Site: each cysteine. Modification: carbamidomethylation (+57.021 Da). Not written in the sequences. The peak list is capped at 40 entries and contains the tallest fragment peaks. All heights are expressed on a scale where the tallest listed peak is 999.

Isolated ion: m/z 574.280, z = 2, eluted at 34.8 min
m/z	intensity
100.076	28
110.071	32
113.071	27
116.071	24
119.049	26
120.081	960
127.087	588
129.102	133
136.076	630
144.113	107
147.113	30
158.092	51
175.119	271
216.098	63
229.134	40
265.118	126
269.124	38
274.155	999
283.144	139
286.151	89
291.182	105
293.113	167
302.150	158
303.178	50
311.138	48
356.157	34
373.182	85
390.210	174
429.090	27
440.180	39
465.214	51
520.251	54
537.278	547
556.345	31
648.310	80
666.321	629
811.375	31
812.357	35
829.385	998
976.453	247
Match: [Carbamyl]-KFYEFSQR
Assignment confidence: very high
Mods: carbamylation on the N-terminus
Backbone bonds with an ion: 7 of 7
Protein match: CYFIP-related Rac1 interactor B (CYRIB, Q9NUQ9)
Location: 92-99
Taxon: Homo sapiens
Measured neutral mass: 1146.545 Da
Stretches of unproven order: none
What each peak is: y1 +R = 175.119, y2 +Q = 303.178, y3 +S = 390.210, y4 +F = 537.278, y5 +E = 666.321, y6 +Y = 829.385, y7 +F = 976.453, y1-NH3 = 158.092, y2-NH3 = 286.151, y3-NH3 = 373.182, y4-NH3 = 520.251, y5-H2O = 648.310, y6-H2O = 811.375, y6-NH3 = 812.357, b2-NH3 = 302.150, b3-NH3 = 465.214, a1 = 144.113, a2 = 291.182, internal SQ = 216.098, internal YE-CO = 265.118, internal FY-CO = 283.144, internal YE = 293.113, internal FY = 311.138, internal FYE = 440.180, Imm-F = 120.081, Imm-Y = 136.076

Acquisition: The sample under study is from Homo sapiens. Experimental condition: clinical group: histologically normal; time: adult; material: monocytes; extract: SDS-PAGE gel protein fractionation; method: gel fractionation, LTQ Orbitrap Velos; fraction: 16. Proteolysis: trypsin. How were the ions fragmented? By HCD.